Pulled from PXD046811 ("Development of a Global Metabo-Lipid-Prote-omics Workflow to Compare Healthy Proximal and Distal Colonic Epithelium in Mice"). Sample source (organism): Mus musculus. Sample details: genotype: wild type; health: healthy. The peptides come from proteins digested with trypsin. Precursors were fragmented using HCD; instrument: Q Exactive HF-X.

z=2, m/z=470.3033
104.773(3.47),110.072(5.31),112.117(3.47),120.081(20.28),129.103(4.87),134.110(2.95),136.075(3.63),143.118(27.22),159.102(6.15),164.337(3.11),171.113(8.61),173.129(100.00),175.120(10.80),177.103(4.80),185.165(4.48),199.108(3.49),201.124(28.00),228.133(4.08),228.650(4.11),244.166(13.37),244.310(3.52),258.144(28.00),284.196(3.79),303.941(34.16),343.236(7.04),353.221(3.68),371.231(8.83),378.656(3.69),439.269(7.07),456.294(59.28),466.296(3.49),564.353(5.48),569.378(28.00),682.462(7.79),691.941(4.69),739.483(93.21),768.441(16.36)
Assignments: 143.118 is internal LG-28 | 171.113 is internal LG | 173.129 is a2 | 175.120 is y1 | 201.124 is b2 | 228.650 is y4(2+) | 258.144 is b3 | 284.196 is internal LGL | 343.236 is a4 | 353.221 is b4-18 | 371.231 is b4 | 439.269 is y4-17 | 456.294 is y4 | 569.378 is y5 | 682.462 is y6 | 739.483 is y7
Putative peptide: SLGLLPALR [very high, 99%]
PTMs: none
Chemical formula: C43H78N12O11
Calculated mass: 938.5913 Da
Precursor mass error: +0.8 ppm
Intensity explained: 73%
Protein: Phosphatidylinositol 4,5-bisphosphate 5-phosphatase A (Inpp5j, P59644)
Organism: Mus musculus
Neutral mass: 938.592 Da